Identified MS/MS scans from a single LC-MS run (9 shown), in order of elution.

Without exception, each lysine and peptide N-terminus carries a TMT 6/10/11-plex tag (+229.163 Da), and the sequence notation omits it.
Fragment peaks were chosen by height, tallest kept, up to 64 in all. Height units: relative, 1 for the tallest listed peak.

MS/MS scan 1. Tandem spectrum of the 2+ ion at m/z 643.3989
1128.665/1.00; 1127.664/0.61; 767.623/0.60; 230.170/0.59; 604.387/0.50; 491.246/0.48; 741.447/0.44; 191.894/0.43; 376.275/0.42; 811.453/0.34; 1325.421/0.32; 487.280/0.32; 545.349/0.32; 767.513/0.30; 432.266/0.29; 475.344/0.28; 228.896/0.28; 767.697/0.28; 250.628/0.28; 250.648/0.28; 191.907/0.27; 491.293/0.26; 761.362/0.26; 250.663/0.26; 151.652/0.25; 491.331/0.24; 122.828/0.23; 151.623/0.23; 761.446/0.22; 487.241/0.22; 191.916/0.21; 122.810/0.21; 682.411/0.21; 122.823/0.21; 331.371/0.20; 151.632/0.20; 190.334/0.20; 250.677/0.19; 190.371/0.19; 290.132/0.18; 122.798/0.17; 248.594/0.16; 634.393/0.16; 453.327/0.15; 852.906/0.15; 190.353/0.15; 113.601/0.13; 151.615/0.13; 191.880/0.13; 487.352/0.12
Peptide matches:
1. TTIHEVK [very strong, 99%]
What each peak is: 230.170: cleaved tag | 604.387: y3 | 741.447: y4 | 376.275: y1 | 811.453: b5 | 545.349: b3 | 432.266: b2 | 475.344: y2 | 682.411: b4 | 634.393: precursor-H2O^2+

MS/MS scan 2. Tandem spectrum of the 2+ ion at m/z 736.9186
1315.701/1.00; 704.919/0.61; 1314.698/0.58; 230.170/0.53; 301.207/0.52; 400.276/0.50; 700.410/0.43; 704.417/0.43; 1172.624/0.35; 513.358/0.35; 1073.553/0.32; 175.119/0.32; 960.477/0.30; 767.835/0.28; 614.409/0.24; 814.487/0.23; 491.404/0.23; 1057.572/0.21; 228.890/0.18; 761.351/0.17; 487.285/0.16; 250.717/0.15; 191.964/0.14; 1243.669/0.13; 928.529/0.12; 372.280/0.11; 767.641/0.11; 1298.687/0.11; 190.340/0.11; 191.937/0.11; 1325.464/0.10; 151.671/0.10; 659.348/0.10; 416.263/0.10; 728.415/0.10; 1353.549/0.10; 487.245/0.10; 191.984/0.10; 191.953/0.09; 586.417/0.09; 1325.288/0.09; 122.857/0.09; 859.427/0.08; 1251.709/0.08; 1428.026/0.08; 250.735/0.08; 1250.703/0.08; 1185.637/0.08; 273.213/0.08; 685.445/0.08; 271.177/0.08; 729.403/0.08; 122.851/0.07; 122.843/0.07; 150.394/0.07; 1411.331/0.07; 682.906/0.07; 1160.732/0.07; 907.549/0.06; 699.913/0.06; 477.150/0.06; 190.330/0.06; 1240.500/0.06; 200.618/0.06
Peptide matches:
1. AVITAENEQIR [very strong, 99%]
What each peak is: 230.170: cleaved tag | 301.207: b1 | 400.276: b2 | 1172.624: y10 | 513.358: b3 | 1073.553: y9 | 175.119: y1 | 960.477: y8 | 614.409: b4 | 814.487: b6 | 1057.572: b8 | 928.529: b7 | 372.280: a2 | 659.348: y5 | 416.263: y3 | 859.427: y7 | 1185.637: b9 | 273.213: a1 | 685.445: b5 | 271.177: y2-NH3

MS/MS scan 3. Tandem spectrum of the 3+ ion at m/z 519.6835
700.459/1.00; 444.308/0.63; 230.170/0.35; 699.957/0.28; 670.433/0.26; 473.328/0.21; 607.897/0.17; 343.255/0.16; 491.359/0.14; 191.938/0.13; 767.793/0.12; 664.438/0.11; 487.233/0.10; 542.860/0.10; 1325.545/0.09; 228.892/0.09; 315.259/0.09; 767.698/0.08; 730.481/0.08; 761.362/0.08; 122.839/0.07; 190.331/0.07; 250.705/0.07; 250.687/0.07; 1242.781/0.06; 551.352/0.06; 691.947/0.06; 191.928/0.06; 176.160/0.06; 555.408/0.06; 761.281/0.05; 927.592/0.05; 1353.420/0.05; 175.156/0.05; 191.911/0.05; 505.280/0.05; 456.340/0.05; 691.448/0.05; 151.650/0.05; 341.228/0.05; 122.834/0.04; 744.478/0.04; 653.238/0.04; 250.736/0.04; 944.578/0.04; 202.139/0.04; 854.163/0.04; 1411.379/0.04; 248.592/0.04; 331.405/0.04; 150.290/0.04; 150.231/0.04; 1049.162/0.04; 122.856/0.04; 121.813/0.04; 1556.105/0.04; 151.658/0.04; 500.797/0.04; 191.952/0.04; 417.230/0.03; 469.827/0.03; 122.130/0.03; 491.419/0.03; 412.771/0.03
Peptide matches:
1. ILVDGKPK [very strong, 99%]
What each peak is: 444.308: y4^2+ | 230.170: cleaved tag | 670.433: b4 | 473.328: y2 | 607.897: y7^2+ | 343.255: b1 | 542.860: b6^2+ | 315.259: a1 | 551.352: y6^2+ | 555.408: b3 | 456.340: b2

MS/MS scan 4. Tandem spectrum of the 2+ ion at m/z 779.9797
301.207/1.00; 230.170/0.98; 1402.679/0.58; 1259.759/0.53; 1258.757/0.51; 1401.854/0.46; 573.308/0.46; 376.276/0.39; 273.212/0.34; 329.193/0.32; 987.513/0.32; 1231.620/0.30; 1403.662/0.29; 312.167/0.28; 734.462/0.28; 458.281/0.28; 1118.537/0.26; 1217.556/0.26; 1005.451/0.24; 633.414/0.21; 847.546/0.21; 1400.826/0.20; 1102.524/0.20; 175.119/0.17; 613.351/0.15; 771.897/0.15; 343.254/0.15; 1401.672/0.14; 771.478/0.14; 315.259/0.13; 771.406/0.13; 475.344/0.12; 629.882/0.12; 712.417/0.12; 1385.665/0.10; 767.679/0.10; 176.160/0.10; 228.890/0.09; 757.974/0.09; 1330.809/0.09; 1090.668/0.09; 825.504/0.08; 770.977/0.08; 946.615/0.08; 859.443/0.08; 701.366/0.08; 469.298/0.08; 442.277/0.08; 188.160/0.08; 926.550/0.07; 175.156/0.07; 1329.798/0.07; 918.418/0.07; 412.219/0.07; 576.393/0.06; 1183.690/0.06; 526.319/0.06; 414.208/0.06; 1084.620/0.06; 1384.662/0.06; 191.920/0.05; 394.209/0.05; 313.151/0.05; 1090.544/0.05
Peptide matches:
1. APAGSVLTGTVK [very strong, 99%]
What each peak is: 301.207: b1 | 230.170: cleaved tag | 1259.759: y11 13C | 1258.757: y11 | 376.276: y1 | 273.212: a1 | 734.462: y5 | 633.414: y4 | 847.546: y6 | 613.351: b5 | 771.478: precursor-H2O^2+ 13C | 475.344: y2 | 629.882: y11^2+ | 712.417: b6 | 1090.668: y9 | 825.504: b7 | 770.977: precursor-H2O^2+ | 946.615: y7 | 469.298: b3 | 926.550: b8 | 412.219: int. PAGSV | 576.393: y3 | 1183.690: b11 | 526.319: b4 | 1084.620: b10 | 313.151: int. PAGS

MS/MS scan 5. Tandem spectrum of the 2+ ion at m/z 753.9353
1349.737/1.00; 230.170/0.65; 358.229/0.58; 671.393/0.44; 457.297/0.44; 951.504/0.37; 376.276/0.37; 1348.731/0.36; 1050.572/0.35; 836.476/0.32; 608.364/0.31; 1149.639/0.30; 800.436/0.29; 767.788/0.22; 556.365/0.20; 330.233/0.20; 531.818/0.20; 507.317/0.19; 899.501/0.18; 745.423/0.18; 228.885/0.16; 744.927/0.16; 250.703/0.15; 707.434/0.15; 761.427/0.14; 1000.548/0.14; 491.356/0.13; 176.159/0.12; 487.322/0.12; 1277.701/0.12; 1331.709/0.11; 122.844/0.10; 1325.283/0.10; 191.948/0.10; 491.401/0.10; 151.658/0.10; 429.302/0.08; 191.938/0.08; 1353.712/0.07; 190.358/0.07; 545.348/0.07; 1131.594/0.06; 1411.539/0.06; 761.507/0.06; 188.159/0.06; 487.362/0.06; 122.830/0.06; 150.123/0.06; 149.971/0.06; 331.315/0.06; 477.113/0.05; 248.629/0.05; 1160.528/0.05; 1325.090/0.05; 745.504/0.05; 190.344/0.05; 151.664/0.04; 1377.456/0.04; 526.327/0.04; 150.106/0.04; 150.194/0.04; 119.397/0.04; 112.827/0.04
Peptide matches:
1. QVVDEVTMK [very strong, 99%]
What each peak is: 230.170: cleaved tag | 358.229: b1 | 671.393: b4 | 457.297: b2 | 951.504: y6 | 376.276: y1 | 1050.572: y7 | 836.476: y5 | 608.364: y3 | 1149.639: y8 | 800.436: b5 | 556.365: b3 | 330.233: a1 | 507.317: y2 | 899.501: b6 | 745.423: precursor-NH3^2+ | 744.927: precursor-H2O^2+ | 707.434: y4 | 1000.548: b7 | 429.302: a2 | 1131.594: b8

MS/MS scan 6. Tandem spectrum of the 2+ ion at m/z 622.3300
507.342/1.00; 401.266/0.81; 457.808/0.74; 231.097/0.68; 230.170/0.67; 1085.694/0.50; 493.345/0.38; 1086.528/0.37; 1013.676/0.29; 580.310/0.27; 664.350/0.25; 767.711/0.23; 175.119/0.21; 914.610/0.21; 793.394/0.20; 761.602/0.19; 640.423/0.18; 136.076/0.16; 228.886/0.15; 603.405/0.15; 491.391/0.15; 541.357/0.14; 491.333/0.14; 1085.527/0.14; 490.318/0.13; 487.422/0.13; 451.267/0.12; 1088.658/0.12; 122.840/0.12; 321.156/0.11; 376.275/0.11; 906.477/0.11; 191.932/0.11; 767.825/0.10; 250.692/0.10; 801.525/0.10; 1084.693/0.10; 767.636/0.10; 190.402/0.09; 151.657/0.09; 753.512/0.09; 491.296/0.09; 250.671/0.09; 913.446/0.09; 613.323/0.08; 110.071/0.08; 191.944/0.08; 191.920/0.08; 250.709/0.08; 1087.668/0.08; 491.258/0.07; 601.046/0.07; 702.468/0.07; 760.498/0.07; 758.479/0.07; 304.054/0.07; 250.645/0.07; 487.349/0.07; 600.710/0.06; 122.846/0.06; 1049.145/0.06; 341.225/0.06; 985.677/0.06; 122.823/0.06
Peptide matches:
1. TAFDELYR [strong, 90%]
What each peak is: 230.170: cleaved tag | 580.310: y4 | 664.350: b4 | 175.119: y1 | 793.394: b5 | 136.076: immonium Y | 451.267: y3 | 321.156: y2-NH3 | 906.477: b6 | 913.446: y7 | 613.323: precursor-H2O^2+

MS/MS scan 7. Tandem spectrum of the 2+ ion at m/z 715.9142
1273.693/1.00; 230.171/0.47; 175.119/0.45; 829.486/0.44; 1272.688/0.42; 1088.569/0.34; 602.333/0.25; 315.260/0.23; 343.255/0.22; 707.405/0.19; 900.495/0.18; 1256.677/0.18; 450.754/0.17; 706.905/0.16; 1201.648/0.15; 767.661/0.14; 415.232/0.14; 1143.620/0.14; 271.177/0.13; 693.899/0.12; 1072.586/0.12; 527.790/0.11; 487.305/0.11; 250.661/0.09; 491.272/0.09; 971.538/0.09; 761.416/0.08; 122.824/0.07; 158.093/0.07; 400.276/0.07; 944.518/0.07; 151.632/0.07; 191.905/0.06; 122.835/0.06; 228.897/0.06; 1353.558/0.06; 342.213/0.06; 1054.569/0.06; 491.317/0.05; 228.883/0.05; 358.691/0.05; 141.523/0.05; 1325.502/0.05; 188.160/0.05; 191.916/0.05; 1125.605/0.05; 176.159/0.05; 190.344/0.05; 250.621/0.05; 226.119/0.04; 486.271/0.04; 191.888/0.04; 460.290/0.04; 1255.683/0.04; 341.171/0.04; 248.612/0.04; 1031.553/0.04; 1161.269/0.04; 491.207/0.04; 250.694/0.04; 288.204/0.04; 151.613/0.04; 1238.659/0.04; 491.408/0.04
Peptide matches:
1. LGSDNLAATALR [very strong, 99%]
What each peak is: 230.171: cleaved tag | 175.119: y1 | 829.486: y8 | 1088.569: y11 | 602.333: b4 | 315.260: a1 | 343.255: b1 | 707.405: precursor-NH3^2+ | 900.495: b7 | 706.905: precursor-H2O^2+ | 1143.620: b10 | 271.177: y2-NH3 | 1072.586: b9 | 487.305: b3 | 971.538: b8 | 158.093: y1-NH3 | 400.276: b2 | 944.518: y9 | 342.213: y3-NH3 | 1054.569: b9-H2O | 1125.605: b10-H2O | 460.290: y4 | 1031.553: y10 | 288.204: y2

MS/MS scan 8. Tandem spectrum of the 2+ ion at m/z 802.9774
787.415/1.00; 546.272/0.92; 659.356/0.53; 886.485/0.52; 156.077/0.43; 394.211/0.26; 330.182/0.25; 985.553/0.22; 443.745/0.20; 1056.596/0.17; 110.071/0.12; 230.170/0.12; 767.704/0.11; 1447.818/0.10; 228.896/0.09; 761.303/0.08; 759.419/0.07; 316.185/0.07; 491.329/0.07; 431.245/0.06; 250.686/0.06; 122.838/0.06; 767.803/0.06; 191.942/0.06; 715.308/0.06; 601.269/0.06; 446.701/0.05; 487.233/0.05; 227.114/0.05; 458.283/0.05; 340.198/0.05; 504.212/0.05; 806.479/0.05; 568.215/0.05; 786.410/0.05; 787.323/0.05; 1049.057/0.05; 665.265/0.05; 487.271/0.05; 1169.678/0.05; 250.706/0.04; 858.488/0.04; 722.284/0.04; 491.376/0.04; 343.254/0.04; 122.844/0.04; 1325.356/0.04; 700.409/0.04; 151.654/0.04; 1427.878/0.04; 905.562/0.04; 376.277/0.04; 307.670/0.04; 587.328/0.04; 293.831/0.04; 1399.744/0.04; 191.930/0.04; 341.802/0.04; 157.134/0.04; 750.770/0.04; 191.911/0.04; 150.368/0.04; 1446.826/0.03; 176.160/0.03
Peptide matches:
1. LDEIVETSLK [strong, 90%]
What each peak is: 230.170: cleaved tag | 458.283: b2 | 806.479: y5 | 343.254: b1 | 700.409: b4 | 905.562: y6 | 376.277: y1 | 587.328: b3

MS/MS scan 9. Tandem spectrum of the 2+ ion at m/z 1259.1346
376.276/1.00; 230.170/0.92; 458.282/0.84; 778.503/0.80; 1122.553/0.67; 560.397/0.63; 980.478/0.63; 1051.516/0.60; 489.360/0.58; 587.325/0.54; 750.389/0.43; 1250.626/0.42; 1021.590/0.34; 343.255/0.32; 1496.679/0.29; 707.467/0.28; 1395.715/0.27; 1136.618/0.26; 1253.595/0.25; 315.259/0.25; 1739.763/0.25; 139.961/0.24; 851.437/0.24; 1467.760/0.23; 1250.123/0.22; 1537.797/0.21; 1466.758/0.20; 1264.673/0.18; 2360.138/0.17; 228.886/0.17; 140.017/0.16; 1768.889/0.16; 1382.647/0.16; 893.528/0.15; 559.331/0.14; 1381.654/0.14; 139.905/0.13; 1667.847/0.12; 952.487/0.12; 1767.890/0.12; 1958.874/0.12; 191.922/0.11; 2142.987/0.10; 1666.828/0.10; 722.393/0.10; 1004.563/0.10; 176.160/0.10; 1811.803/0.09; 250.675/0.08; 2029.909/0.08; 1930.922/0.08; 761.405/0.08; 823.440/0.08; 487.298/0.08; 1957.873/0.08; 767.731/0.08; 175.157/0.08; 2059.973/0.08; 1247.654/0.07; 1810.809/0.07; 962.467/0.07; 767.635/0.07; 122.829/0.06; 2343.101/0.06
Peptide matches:
1. IDEYTEAAMQDQDAFALK [very strong, 99%]
What each peak is: 376.276: y1 | 230.170: cleaved tag | 458.282: b2 | 778.503: y5 | 1122.553: b8 | 560.397: y3 | 980.478: b6 | 1051.516: b7 | 489.360: y2 | 587.325: b3 | 750.389: b4 | 1250.626: precursor-NH3^2+ | 1021.590: y7 | 343.255: b1 | 1496.679: b11 | 707.467: y4 | 1395.715: y10 | 1136.618: y8 | 1253.595: b9 | 315.259: a1 | 1739.763: b13 | 851.437: b5 | 1467.760: y11 13C | 1250.123: precursor-H2O^2+ | 1537.797: y12 | 1466.758: y11 | 1264.673: y9 | 1768.889: y14 13C | 1382.647: b10 13C | 893.528: y6 | 559.331: a3 | 1381.654: b10 | 952.487: a6 | 1767.890: y14 | 1958.874: b15 13C | 1666.828: y13 | 722.393: a4 | 1004.563: y7-NH3 | 1811.803: b14 13C | 823.440: a5 | 1957.873: b15 | 2059.973: y16 | 1247.654: y9-NH3 | 1810.809: b14 | 962.467: b6-H2O

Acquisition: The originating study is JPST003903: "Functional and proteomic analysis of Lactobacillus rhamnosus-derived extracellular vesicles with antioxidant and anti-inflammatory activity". The sample was obtained from Lacticaseibacillus rhamnosus. Vesicles lysed in 8 M urea, reduced with DTT, alkylated with iodoacetamide, trypsin digested, C18 desalted, TMT 6-plex labelled and pooled; nano-LC on PepMap C18 50 cm, 180 min gradient, Orbitrap Exploris 480. Sample details: strain: BS-Pro-8 (KCTC 15876BP); material: bacterial vesicles (extracellular vesicles and cell-derived vesicles, pooled); method: TMT 6-plex, nano-LC C18, Orbitrap Exploris 480; tmt channels: extracellular vesicles and cell-derived vesicles. Cleaved with trypsin. Ion dissociation was performed by HCD.